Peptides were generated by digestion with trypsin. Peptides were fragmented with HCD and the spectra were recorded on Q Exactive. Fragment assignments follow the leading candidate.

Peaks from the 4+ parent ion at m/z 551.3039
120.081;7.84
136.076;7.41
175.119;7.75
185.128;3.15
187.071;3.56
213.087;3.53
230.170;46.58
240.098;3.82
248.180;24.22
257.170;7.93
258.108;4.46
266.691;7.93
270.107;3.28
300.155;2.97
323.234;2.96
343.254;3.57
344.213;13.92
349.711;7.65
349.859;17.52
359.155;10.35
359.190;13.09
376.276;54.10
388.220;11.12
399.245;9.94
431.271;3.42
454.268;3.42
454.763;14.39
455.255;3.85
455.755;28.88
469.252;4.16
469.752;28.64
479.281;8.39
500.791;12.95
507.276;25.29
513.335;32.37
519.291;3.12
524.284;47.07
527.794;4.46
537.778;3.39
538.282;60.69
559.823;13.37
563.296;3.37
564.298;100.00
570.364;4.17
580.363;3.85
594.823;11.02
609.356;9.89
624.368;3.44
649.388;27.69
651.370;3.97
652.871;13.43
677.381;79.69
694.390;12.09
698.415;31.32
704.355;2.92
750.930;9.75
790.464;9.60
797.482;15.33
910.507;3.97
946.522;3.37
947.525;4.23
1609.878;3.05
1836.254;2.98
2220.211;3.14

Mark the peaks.
y1 +K[+229.1629] at 376.276, y2 +H at 513.335, y2++ at 257.170, y4 +GQ at 698.415, y4++ at 349.711, y5 +V at 797.482, y5++ at 399.245, y7++ +EQ at 527.794, b1 +[+229.1629]-N at 344.213, b2 +Y at 507.276, b3 +G at 564.298, b4 +I at 677.381, b5 +L at 790.464, y3-NH3 at 624.368, y6-NH3++ at 454.763, a2 at 479.281, a4 at 649.388, internal LA at 185.128, internal AD at 187.071, internal EQ-H2O at 240.098, internal EQ at 258.108, internal LAD at 300.155, internal TEQ at 359.155, immonium Y at 136.076, cleaved tag at 230.170

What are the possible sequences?
[+229.1629]-NYGILADATEQVGQHK[+229.1629]
Confidence: confident